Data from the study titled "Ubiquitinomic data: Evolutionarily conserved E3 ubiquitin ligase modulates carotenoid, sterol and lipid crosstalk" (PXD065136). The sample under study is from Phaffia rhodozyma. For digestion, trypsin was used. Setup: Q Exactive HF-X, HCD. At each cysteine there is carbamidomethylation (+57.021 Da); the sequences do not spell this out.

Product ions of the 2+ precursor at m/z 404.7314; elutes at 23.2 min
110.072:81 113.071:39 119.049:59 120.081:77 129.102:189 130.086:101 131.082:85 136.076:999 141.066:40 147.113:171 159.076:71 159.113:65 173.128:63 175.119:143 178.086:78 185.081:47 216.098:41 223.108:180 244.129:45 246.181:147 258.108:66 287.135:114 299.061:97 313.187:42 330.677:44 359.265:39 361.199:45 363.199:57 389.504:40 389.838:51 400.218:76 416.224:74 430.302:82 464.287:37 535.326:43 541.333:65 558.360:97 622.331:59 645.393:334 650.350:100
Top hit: YSQALVK (99%)
Molecular formula: C37H61N9O11; Intensity explained: 63%; Bond coverage: 6 of 6; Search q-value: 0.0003; Taxon: Phaffia rhodozyma
Peak assignments: [(129.102, "y1-H2O"), (130.086, "y1-NH3"), (136.076, "immonium Y"), (147.113, "y1"), (216.098, "int. SQ"), (223.108, "a2"), (246.181, "y2"), (287.135, "int. SQA"), (313.187, "int. QAL"), (359.265, "y3"), (400.218, "int. SQAL"), (430.302, "y4"), (541.333, "y5-NH3"), (558.360, "y5"), (645.393, "y6")]